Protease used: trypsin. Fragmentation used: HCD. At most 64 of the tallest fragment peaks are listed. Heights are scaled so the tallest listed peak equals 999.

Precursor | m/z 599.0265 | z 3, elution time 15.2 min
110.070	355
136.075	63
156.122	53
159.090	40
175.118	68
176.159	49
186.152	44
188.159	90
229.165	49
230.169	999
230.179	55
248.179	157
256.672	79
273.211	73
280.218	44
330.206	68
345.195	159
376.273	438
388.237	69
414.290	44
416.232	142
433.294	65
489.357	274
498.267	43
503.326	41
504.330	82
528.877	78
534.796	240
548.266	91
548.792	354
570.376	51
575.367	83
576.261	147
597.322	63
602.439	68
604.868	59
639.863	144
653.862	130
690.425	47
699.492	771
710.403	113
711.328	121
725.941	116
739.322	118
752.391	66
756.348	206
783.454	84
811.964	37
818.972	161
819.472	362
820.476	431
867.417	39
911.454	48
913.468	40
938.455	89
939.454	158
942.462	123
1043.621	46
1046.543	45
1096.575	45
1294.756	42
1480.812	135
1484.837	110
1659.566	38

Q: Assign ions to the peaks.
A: {"y1": 376.273, "y2": 489.357, "y3": 602.439, "y4": 699.492, "y5^2": 528.877, "y7^2": 690.425, "y8^2": 725.941, "b1": 345.195, "b2": 416.232, "b3": 576.261, "b4": 739.322, "b5": 1096.575, "b5^2": 548.792, "b6^2": 597.322, "b7^2": 653.862, "b8^2": 710.403, "a2": 388.237, "a3": 548.266, "a4": 711.328, "int. AC(+57.02)YK(+229.16)": 752.391, "immonium Y": 136.075, "tag ion": 230.169}

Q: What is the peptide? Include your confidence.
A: (+229.16)-DAC(+57.02)YK(+229.16)PIIK(+229.16) (99%)

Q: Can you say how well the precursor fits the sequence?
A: -5.9 ppm, based on a calculated m/z of 599.0300.

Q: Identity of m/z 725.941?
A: That's y8^2 at m/z 725.941, in other words the last 8 residues (ACYKPIIK), charge 2+.